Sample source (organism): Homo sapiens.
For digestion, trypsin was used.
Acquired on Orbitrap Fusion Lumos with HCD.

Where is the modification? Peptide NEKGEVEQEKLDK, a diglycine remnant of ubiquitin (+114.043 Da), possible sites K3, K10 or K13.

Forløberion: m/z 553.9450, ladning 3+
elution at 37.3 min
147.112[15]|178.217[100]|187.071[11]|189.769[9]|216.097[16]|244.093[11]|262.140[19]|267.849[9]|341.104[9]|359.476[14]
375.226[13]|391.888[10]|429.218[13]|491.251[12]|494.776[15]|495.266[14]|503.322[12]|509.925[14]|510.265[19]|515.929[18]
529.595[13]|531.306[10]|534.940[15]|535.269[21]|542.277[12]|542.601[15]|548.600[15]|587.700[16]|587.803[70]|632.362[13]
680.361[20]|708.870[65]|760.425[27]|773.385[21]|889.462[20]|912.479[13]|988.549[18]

When tested against y10++ at 587.803, y6 at 760.425 and y7 at 889.462, the placement at K3 holds and the placement at K10 does not. Agreement with y10++ at 587.803, y6 at 760.425 and y7 at 889.462 is found for K3 but not for K13. The modification is placed on K3, which gives NEK(+114.04)GEVEQEKLDK.

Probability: 0.99
Matched peaks: y1 = 147.112, internal GE = 187.071, a2 = 216.097, b2 = 244.093, y2 = 262.140, y3 = 375.226, y8++ = 494.776, y4 = 503.322, y12+++ = 515.929, y10++ = 587.803, y5 = 632.362, y11++ = 708.870, y6 = 760.425, y12++ = 773.385, y7 = 889.462, y8 = 988.549